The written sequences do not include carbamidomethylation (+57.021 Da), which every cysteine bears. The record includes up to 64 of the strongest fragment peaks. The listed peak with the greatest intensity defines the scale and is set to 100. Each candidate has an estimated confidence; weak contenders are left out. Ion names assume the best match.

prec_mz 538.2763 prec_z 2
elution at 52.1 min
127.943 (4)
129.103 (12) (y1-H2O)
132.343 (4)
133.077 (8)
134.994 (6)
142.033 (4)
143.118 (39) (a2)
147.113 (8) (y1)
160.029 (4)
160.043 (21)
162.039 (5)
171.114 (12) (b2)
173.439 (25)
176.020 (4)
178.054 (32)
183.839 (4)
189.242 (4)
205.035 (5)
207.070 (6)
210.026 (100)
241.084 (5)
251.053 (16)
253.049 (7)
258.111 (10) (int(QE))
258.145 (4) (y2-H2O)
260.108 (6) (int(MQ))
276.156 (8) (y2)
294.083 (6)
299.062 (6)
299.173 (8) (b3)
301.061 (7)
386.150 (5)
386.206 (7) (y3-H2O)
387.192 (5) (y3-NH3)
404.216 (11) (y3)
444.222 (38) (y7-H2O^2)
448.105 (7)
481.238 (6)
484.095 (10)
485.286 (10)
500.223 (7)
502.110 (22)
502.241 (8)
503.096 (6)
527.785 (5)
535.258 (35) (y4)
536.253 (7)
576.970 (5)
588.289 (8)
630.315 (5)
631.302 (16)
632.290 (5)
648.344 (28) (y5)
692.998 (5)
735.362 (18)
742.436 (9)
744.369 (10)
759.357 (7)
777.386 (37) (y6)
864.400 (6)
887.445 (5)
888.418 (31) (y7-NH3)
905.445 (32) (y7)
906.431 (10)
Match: AVQEIMQEK
Estimated confidence: 99%
Close rivals: none
Precursor mass error: +0.1 ppm; Protein match: Trifunctional purine biosynthetic protein adenosine-3 (GART, P22102); Observed mass: 1074.538 Da; Residues the ladder does not order: A1-V2

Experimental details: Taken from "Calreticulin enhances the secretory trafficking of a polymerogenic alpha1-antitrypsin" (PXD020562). Sample organism: Homo sapiens. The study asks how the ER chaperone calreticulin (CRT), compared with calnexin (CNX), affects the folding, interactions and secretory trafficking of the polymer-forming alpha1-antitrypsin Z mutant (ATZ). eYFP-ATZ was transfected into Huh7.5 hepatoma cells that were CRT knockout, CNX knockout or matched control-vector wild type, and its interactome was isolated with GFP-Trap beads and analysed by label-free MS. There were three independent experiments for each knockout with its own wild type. Sample conditions: strain: Huh7.5; material: hepatoma cells; treatment: transfected with eYFP-ATZ; extract: GFP-Trap pull-down of eYFP-ATZ. The enzyme used for digestion was trypsin. Fragment ions were generated by HCD.